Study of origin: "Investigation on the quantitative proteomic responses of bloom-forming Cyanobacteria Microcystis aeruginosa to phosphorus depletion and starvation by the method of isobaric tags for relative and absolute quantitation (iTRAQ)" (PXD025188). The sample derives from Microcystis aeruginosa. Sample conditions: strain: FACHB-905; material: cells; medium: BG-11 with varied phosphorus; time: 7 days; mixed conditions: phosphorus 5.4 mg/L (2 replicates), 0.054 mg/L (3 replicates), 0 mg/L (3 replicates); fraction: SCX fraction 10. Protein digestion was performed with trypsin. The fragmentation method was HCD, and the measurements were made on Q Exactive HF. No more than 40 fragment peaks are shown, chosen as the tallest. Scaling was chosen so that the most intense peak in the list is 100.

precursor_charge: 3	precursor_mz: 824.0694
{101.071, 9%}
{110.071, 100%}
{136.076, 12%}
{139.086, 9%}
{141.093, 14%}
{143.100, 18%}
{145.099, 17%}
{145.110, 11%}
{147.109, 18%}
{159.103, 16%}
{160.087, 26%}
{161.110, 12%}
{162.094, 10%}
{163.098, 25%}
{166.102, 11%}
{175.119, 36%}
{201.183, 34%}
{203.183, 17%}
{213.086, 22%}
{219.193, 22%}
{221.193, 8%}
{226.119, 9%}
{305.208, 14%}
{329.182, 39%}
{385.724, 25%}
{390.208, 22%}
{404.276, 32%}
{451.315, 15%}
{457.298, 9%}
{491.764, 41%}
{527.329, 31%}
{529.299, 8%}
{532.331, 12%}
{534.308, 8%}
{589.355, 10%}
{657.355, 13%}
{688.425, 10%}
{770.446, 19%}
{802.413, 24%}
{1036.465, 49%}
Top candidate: (+304.21)-VQGVM(+15.99)VDFTHPDGVYDNTR (highly likely)
Calculated monoisotopic mass: 2469.1901 Da; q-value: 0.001; Observed mass: 2469.186 Da
Fragment assignments:
{101.071, 9%} <imm. Q>
{110.071, 100%} <imm. H>
{136.076, 12%} <imm. Y>
{139.086, 9%} <?>
{141.093, 14%} <?>
{143.100, 18%} <?>
{145.099, 17%} <?>
{145.110, 11%} <?>
{147.109, 18%} <?>
{159.103, 16%} <?>
{160.087, 26%} <?>
{161.110, 12%} <?>
{162.094, 10%} <?>
{163.098, 25%} <?>
{166.102, 11%} <?>
{175.119, 36%} <y(1)>
{201.183, 34%} <?>
{203.183, 17%} <?>
{213.086, 22%} <?>
{219.193, 22%} <?>
{221.193, 8%} <?>
{226.119, 9%} <?>
{305.208, 14%} <tag ion>
{329.182, 39%} <?>
{385.724, 25%} <?>
{390.208, 22%} <y(3)>
{404.276, 32%} <b(1)>
{451.315, 15%} <?>
{457.298, 9%} <?>
{491.764, 41%} <?>
{527.329, 31%} <?>
{529.299, 8%} <?>
{532.331, 12%} <b(2)>
{534.308, 8%} <?>
{589.355, 10%} <b(3)>
{657.355, 13%} <?>
{688.425, 10%} <b(4)>
{770.446, 19%} <?>
{802.413, 24%} <?>
{1036.465, 49%} <y(9)>